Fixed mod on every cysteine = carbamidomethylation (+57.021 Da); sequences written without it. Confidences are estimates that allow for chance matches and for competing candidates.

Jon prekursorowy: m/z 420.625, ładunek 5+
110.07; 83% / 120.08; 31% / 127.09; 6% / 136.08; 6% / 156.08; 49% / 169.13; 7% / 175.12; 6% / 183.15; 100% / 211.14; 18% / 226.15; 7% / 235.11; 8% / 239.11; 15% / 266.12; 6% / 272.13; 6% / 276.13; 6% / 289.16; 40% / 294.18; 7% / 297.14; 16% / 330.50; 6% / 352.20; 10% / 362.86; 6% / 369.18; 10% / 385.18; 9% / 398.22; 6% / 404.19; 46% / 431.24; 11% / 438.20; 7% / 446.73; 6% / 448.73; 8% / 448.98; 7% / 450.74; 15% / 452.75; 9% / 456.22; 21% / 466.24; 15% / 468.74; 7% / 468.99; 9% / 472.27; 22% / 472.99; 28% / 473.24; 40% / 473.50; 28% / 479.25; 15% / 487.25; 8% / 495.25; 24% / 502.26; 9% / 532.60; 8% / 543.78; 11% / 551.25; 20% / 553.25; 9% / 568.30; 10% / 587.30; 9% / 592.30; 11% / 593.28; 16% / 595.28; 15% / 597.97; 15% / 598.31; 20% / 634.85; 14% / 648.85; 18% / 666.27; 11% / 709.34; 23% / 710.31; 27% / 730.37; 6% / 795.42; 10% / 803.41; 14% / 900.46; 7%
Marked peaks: 110.07 immonium H | 156.08 y1 | 183.15 a2 | 211.14 b2 | 266.12 y2-H2O | 294.18 int(PPV) | 297.14 y5 2+ | 385.18 y3 | 431.24 int(PPVH) | 450.74 y8 2+ | 456.22 y4 | 479.25 y9 2+ | 532.60 y14 3+ | 568.30 int(PPVHH) | 593.28 y5 | 597.97 y16 3+ | 598.31 y16 3+ iso1 | 648.85 b12 2+ | 803.41 y7 | 900.46 y8
Candidate: PIPPVHHLNHGPPLHATQH
How sure: 99%
Modified residues: none | Molecular formula: C96H143N31O23 | Intensity explained: 43% | Backbone bonds with an ion: 10 of 18 | Protein match: Homeobox protein Meis2 (MEIS2, O14770) | Residues: 32-50 | Measured neutral mass: 2098.089 Da | Order taken from the database: P1-I2, P4-V5, H6-H10, P13-L14, T17-Q18

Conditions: Biological source: Homo sapiens. Tandem mass spectra were obtained by HCD.